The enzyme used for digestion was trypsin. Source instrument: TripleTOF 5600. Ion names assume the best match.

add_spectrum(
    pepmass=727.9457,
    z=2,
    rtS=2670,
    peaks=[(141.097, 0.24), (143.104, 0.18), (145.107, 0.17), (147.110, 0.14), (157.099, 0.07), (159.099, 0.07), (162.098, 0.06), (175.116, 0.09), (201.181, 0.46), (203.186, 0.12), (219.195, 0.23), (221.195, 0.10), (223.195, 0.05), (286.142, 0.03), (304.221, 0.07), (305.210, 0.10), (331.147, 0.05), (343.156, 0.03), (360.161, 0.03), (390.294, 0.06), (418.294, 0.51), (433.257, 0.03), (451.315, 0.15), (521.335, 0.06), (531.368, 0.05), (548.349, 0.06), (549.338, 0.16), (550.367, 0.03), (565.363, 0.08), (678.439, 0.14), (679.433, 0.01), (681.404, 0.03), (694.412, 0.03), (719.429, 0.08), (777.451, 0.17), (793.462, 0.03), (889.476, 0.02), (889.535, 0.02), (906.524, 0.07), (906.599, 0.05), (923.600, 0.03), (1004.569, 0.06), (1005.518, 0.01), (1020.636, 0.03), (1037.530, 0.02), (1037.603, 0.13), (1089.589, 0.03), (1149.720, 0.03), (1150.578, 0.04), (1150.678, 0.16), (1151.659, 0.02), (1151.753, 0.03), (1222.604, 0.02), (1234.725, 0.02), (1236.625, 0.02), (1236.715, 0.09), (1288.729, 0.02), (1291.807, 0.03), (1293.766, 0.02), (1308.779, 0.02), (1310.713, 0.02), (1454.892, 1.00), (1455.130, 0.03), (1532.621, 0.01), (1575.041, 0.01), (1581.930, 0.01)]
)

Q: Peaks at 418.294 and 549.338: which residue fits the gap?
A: The two peaks differ by 131.044; this matches methionine (M), residue mass 131.040.

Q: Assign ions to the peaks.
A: 451.315 -> y1 +K[iTRAQ8plex] | 565.363 -> y2 +N | 678.439 -> y3 +L | 793.462 -> y4 +D | 1037.603 -> y6 +ML | 418.294 -> b1 +[iTRAQ8plex]-L | 549.338 -> b2 +M | 777.451 -> b4 +LD | 1004.569 -> b6 +LN | 889.535 -> y5-NH3 | 390.294 -> a1 | 521.335 -> a2 | 719.429 -> precursor-NH3++ | 343.156 -> int(DLN) | 305.210 -> intact tag

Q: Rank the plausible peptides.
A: [iTRAQ8plex]-LMLDLNK[iTRAQ8plex] [98%]

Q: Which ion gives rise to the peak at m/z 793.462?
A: Assignment for m/z 793.462: y4, i.e. the last 4 residues (DLNK), charge 1+.

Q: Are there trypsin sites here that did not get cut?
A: It has none.

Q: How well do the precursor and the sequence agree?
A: Using the theoretical m/z of 727.9467, one obtains an error of -1.3 ppm.

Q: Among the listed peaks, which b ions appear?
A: b1, b2, b4 and b6.